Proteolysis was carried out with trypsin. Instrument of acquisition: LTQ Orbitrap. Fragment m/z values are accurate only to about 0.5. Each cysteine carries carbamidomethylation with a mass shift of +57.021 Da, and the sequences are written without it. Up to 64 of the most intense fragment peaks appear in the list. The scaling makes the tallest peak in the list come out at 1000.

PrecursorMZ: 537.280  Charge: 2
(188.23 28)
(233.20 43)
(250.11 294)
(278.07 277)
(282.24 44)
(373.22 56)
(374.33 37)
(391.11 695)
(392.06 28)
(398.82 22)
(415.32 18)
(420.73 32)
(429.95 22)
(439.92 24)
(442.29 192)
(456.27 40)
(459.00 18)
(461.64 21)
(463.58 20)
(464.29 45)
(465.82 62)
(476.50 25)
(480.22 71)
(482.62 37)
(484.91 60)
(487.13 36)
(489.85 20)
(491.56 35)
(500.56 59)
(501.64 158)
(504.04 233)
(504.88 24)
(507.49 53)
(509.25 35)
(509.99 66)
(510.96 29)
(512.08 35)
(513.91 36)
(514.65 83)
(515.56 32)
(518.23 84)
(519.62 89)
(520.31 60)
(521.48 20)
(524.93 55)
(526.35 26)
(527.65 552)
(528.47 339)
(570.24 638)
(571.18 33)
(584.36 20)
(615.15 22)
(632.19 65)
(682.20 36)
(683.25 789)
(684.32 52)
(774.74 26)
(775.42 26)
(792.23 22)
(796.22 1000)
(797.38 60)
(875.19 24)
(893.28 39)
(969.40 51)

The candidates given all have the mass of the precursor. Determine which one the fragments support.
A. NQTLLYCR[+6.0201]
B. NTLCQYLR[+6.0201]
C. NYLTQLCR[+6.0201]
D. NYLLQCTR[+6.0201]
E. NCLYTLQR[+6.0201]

D (NYLLQCTR[+6.0201]). Per candidate, the matched b and y ions number 4 for A, 4 for B, 7 for C, 13 for D and 2 for E.

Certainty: 99%
What each peak is: y2 282.24 | y3 442.29 | y4 570.24 | y5 683.25 | y6 796.22 | b2 278.07 | b3 391.11 | b4 504.04 | b5 632.19 | b6 792.23 | b7 893.28 | b3-H2O 373.22 | b4-NH3 487.13 | b5-NH3 615.15 | a2 250.11 | b3 isotope 392.06 | b4 isotope 504.88 | y4 isotope 571.18 | y5 isotope 684.32 | y6 isotope 797.38